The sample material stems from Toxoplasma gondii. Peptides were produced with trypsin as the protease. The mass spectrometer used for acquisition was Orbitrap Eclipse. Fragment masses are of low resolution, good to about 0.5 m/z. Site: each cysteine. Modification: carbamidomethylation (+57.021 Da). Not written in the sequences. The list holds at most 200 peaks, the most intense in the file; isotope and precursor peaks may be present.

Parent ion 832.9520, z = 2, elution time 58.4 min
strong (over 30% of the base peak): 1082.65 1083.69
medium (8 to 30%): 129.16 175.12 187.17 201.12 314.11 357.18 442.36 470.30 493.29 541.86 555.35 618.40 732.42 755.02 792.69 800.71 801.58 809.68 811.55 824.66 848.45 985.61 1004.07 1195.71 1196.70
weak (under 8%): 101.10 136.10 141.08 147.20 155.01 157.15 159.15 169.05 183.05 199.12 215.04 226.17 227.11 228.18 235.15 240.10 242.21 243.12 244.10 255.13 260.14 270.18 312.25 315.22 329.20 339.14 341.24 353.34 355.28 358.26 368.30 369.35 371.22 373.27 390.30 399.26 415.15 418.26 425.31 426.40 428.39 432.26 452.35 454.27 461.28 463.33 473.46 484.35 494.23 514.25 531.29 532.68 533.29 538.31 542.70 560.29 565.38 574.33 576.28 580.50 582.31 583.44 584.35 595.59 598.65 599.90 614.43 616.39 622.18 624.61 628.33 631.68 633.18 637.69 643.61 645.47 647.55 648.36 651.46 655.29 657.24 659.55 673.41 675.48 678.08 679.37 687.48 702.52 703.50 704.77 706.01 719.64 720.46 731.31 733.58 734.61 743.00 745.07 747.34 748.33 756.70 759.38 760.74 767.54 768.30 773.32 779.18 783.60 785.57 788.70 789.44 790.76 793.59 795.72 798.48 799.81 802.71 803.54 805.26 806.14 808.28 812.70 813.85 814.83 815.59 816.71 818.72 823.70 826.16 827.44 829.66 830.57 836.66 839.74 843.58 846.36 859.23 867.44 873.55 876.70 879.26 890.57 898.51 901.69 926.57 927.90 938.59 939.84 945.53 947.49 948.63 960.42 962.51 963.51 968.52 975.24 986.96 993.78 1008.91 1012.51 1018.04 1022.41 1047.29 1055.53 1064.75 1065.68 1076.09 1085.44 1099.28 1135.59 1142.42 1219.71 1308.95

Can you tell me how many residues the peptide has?
Its length is 16 residues.

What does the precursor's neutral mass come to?
A neutral mass of 1663.889 Da follows from (m/z − 1.00728) × 2.

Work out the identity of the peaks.
175.12 y1 +R, 432.26 y4 +ASV, 531.29 y5 +V, 618.40 y6 +S, 747.34 y7 +E, 848.45 y8 +T, 985.61 y9 +H, 493.29 y9^2, 1082.65 y10 +P, 541.86 y10^2, 1195.71 y11 +L, 755.02 y14^2 +AEL, 228.18 b3 +GVA, 357.18 b4 +E, 470.30 b5 +L, 583.44 b6 +L, 565.38 b6-18, 129.16 a2, 329.20 a4, 442.36 a5, 555.35 a6, 358.26 b4 isotope, 748.33 y7 isotope, 1083.69 y10 isotope, 1196.70 y11 isotope

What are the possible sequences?
GVAELLPHTESVASVR
Estimated confidence: 99%